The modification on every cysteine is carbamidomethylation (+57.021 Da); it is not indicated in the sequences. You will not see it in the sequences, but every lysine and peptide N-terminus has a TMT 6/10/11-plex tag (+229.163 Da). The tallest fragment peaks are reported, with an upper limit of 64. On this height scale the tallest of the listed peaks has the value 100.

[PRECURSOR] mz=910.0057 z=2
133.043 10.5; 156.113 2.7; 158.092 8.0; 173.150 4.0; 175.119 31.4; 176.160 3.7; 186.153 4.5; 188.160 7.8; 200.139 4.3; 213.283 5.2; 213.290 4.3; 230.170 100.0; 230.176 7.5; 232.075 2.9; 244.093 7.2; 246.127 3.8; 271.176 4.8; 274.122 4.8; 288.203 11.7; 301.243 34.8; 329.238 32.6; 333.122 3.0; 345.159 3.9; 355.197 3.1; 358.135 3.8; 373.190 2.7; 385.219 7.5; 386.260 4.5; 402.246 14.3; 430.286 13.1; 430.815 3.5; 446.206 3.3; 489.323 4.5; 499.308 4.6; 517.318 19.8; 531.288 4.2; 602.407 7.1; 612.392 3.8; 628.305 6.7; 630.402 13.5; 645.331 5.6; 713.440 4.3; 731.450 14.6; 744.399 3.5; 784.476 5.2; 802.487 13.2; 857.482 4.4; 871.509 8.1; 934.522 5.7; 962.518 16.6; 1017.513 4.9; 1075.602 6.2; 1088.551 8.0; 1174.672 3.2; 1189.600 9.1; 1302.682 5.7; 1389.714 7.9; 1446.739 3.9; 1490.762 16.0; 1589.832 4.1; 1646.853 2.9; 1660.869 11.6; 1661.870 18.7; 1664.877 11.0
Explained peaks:
- 230.170: intact tag
- 301.243: a1
- 329.238: b1
- 175.119: y1
- 517.318: b3
- 962.518: b7
- 1490.762: y13
- 731.450: b5
- 402.246: y3
- 630.402: b4
- 802.487: b6
- 430.286: b2
- 288.203: y2
- 133.043: immonium C(cam)
- 1189.600: y10
- 1088.551: y9
- 158.092: y1-NH3
- 1389.714: y12
- 385.219: y3-NH3
- 244.093: internal-NQ[+0.9840]
- 602.407: a4
- 628.305: y5-NH3
- 1075.602: b8
- 1302.682: y11
- 934.522: a7
- 645.331: y5
- 784.476: b6-H2O
- 1017.513: y8
- 271.176: y2-NH3
- 274.122: internal-CL
- 499.308: b3-H2O
- 489.323: a3
- 857.482: y7
- 713.440: b5-H2O
- 531.288: y4
- 345.159: internal-ACL
- 612.392: b4-H2O
- 246.127: internal-CL-CO
- 358.135: internal-NQ[+0.9840]N
- 744.399: y6
- 446.206: internal-LTAC
- 1174.672: b9
- 333.122: internal-TAC
- 232.075: internal-AC
- 373.190: internal-CLV
Peptide matches:
1. VTSLTACLVNQ[+0.9840]NLR (95%)
PTMs: deamidation on Q11
Formula: C74[13C]4H136N21[15N]O25S
Mass error: +5.3 ppm
Intensity explained: 81%
From protein: Thy-1 membrane glycoprotein (Thy1, P01831)

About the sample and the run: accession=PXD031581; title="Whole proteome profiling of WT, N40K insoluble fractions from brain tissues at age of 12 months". The sample was obtained from Mus musculus. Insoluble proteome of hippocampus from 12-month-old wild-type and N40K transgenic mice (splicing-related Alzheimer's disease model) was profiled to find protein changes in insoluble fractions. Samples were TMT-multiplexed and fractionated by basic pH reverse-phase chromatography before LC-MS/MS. Sample details: run type: fraction series; material: hippocampus; time: 12 months of age; extract: RIPA-insoluble fraction (8 M urea, 2% SDS); tmt mix: wild type and N40K transgenic; fraction: 28. Peptides were generated by digestion with trypsin. Instrument and fragmentation method: Q Exactive HF, HCD.